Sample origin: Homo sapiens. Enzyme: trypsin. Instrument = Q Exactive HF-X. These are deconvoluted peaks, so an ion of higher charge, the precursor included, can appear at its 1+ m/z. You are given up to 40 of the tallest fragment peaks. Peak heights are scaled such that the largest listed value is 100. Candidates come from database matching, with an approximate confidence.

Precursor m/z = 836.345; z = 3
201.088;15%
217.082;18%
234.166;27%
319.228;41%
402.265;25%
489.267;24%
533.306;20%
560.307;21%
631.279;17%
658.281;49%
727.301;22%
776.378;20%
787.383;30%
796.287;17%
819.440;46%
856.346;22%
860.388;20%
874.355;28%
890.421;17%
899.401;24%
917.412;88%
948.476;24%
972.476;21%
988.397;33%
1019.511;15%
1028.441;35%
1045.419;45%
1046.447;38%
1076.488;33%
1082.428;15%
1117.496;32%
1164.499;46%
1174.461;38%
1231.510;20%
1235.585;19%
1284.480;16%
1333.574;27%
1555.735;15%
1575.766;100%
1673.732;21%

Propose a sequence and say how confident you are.
R(+6.02)AS(+79.97)WASENGETDAEGTQMT(+79.97)PAK(+4.03)
ID confidence: very strong
Runners-up: -

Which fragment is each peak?
201.088 = b3^2, 217.082 = internal SE, 234.166 = b2, 319.228 = y3, 402.265 = y4-H3PO4, 489.267 = b4-H3PO4, 533.306 = y5-H3PO4, 560.307 = b5-H3PO4, 631.279 = y5, 658.281 = b5, 727.301 = b6-H2O, 776.378 = b7-H3PO4, 819.440 = y8-H3PO4, 856.346 = b7-H2O, 860.388 = y7, 874.355 = b7, 890.421 = b8-H3PO4, 899.401 = y8-H2O, 917.412 = y8, 948.476 = y9-H3PO4, 988.397 = b8, 1019.511 = y10-H3PO4, 1028.441 = y9-H2O, 1045.419 = b9, 1046.447 = y9, 1076.488 = b10-H3PO4, 1117.496 = y10, 1174.461 = b10, 1235.585 = y12-H3PO4, 1333.574 = y12

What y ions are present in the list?
y3, y5, y7, y8, y9, y10 and y12.

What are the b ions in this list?
b2, b3, b5, b7, b8, b9 and b10.

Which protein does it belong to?
General transcription factor 3C polypeptide 1 (GTF3C1, Q12789), residues 1863 to 1884.

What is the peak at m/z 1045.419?
m/z 1045.419 is labelled b9, which refers to the first 9 residues (RASWASENG), charge 1+.